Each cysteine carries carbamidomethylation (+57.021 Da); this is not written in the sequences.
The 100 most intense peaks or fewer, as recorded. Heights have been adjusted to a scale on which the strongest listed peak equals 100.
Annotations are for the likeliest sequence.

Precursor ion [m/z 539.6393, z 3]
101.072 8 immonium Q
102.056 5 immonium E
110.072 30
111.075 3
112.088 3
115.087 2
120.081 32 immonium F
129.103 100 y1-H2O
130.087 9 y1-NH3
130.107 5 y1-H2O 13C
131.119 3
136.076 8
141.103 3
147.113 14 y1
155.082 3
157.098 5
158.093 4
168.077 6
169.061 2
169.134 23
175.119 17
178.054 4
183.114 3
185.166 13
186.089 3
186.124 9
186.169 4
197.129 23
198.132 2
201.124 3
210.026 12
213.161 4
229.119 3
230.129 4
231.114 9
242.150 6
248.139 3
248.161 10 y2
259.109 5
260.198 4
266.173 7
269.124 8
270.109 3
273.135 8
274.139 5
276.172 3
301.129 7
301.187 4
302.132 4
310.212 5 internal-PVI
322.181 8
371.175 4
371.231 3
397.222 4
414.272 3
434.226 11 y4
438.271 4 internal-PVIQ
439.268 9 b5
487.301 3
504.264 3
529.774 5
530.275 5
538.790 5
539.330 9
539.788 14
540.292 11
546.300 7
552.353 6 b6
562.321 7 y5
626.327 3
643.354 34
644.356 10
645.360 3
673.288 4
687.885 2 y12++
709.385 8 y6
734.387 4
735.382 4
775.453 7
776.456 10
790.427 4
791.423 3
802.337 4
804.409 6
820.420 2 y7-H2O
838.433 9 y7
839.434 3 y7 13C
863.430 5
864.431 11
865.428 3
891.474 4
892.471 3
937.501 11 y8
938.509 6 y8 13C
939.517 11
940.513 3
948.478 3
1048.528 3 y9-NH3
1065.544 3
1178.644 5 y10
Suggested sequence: GGKPVIQVEFKGETK
Reliability: 0.99
Close rivals: none
PTMs: none | Formula: C73H121N19O22 | Calculated mass: 1615.8934 Da | Matched intensity: 36% | Bonds covered: 10 of 14 | Source protein: Heat shock 70 kDa protein (hsps-1, Q01233) | Protein positions: 96-110 | Taxon: Neurospora crassa

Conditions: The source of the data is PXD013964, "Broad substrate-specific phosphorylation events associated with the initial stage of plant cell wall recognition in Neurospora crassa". Sample origin: Neurospora crassa. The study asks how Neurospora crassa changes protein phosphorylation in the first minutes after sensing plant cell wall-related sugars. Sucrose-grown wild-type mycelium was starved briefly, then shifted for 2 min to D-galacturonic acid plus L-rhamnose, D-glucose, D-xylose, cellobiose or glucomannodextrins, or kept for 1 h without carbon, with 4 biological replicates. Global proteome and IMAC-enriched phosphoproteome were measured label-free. Recorded for this sample: strain: FGSC 2489; genotype: wild type; medium: Vogel's salts, pre-grown on 2% sucrose; treatment: cellobiose; dose: 0.5%; time: 2 minute. The peptides come from proteins digested with trypsin. Which instrument? Q Exactive.